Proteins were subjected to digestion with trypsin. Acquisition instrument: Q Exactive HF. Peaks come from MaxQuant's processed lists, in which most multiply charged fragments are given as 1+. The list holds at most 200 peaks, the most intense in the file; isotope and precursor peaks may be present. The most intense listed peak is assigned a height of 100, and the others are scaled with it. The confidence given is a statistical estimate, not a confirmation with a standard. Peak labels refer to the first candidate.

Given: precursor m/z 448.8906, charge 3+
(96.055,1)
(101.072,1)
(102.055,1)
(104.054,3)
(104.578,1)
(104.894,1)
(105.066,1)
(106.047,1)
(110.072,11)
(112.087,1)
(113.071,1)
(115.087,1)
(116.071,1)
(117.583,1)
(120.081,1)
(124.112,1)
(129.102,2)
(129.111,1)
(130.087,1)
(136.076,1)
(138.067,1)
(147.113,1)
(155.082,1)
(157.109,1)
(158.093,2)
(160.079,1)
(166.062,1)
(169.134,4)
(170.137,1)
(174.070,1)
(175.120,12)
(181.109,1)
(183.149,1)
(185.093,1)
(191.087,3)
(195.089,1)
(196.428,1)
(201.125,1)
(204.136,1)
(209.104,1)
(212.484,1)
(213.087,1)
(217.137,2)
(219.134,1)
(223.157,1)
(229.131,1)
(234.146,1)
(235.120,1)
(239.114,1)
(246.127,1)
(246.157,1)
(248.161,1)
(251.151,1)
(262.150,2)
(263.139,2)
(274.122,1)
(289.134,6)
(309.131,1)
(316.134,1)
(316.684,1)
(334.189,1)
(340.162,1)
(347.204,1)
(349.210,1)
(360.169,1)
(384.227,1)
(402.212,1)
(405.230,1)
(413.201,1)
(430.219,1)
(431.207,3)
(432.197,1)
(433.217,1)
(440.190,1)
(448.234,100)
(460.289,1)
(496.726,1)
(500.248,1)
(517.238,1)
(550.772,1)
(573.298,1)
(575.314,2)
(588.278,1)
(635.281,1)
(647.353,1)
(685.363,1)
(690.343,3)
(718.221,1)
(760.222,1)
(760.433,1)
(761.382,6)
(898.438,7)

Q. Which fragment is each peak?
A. 175.120 is y_1, 110.072 is imm H, 898.438 is y_8, 761.382 is y_7, 104.054 is imm M, 690.343 is y_6, 158.093 is y_1-NH3, 575.314 is y_5, 217.137 is a_2, 460.289 is y_4, 500.248 is y_9(2+), 112.087 is imm R-NH3, 209.104 is int. HA, 239.114 is int. TH, 347.204 is y_3, 340.162 is int. TTH, 157.109 is y_1-H2O, 229.131 is y_2-NH3, 550.772 is y_10(2+), 181.109 is int. HA-CO, 246.157 is y_2

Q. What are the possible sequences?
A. IMTTHADDLTAR
Estimated confidence: high, 99%
Other possibilities: none in contention

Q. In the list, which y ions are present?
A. y1, y2, y3, y4, y5, y6, y7, y8, y9 and y10.

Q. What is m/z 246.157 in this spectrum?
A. The signal at m/z 246.157 corresponds to y_2, namely the last 2 residues (AR), charge 1+.

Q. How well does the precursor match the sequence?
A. m/z calculated: 448.8907. Resulting error: -0.3 ppm.